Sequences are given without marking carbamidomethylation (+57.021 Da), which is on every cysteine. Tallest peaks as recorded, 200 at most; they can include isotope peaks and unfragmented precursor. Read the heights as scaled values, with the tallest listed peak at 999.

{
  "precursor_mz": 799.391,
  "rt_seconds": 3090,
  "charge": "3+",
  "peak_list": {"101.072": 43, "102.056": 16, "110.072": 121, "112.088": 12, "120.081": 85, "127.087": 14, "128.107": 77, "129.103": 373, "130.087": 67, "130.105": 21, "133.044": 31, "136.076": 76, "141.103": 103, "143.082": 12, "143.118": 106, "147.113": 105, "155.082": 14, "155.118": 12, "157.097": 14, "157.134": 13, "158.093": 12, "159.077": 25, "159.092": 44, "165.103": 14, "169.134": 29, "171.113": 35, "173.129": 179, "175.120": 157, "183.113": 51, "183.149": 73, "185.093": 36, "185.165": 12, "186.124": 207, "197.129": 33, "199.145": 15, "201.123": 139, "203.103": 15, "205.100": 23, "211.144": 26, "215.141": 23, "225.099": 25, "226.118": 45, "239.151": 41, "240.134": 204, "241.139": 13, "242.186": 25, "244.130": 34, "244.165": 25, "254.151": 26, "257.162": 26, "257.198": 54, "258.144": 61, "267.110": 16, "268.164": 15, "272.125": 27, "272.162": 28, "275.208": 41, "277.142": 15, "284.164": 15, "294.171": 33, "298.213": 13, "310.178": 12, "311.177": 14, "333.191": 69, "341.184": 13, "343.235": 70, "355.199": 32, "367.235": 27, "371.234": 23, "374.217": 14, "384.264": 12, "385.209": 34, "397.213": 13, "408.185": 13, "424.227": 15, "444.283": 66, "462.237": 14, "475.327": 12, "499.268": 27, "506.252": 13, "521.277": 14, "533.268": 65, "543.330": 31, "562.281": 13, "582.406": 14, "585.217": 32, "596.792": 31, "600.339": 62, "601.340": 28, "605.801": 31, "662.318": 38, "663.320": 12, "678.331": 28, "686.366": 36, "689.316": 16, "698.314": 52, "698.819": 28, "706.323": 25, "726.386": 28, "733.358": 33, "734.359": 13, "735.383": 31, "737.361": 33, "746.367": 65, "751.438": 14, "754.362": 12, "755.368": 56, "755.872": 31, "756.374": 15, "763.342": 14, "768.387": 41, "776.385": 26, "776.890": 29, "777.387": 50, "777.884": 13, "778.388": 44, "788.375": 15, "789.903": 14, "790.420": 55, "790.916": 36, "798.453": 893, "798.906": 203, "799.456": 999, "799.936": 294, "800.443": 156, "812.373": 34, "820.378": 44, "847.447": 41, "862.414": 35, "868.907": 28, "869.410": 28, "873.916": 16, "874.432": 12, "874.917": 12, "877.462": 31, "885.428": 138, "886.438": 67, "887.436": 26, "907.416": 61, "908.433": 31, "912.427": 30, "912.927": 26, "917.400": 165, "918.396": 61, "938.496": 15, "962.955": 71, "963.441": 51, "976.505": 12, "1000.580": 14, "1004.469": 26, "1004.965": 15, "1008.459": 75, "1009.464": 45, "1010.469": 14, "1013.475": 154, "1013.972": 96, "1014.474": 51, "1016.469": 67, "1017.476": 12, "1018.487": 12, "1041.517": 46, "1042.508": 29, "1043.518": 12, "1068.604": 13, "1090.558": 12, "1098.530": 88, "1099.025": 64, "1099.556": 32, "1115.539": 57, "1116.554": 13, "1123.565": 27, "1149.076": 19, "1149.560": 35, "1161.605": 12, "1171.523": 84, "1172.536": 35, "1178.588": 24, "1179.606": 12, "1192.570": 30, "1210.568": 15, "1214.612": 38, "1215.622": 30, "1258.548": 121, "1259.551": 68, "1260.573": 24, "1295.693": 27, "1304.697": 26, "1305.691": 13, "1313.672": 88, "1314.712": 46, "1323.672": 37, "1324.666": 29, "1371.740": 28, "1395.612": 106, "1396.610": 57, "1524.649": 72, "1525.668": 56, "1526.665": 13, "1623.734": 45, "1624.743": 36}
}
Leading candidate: VTGITTSIVEHSYTSSAEAEASR
Certainty: secure, 99%
Mods: none
Elemental formula: C100H162N28O40
Monoisotopic mass: 2395.1503 Da
Precursor neutral mass: 2395.151 Da
Marked peaks:
175.120,y(1)
333.191,y(3)
462.237,y(4)
533.268,y(5)
662.318,y(6)
733.358,y(7)
820.378,y(8)
907.416,y(9)
1008.459,y(10)
1171.523,y(11)
1258.548,y(12)
1395.612,y(13)
698.314,y(13) 2+
1524.649,y(14)
1623.734,y(15)
812.373,y(15) 2+
868.907,y(16) 2+
912.427,y(17) 2+
962.955,y(18) 2+
1013.475,y(19) 2+
1098.530,y(21) 2+
201.123,b(2)
258.144,b(3)
371.234,b(4)
158.093,y(1)-NH3
689.316,y(13)-H2O 2+
1004.469,y(19)-H2O 2+
183.113,b(2)-H2O
240.134,b(3)-H2O
173.129,a(2)
343.235,a(4)
254.151,internal TGI-H2O
272.125,internal AEA
272.162,internal TGI
102.056,imm. E
110.072,imm. H
112.088,imm. R-NH3
136.076,imm. Y
241.139,b(3)-H2O isotope
663.320,y(6) isotope
698.819,y(13) 2+ isotope
734.359,y(7) isotope
869.410,y(16) 2+ isotope
912.927,y(17) 2+ isotope
1004.965,y(19)-H2O 2+ isotope
1009.464,y(10) isotope
1010.469,y(10) 2nd isotope
1013.972,y(19) 2+ isotope
1014.474,y(19) 2+ 2nd isotope
1099.025,y(21) 2+ isotope
1172.536,y(11) isotope
1259.551,y(12) isotope
1396.610,y(13) isotope
1624.743,y(15) isotope

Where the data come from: The sample is from Homo sapiens. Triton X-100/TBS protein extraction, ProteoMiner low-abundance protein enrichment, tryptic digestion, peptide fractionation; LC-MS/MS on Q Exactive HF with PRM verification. Sample details: material: liver tissue; method: LC-MS/MS, Q Exactive HF. Tandem mass spectra were obtained by HCD.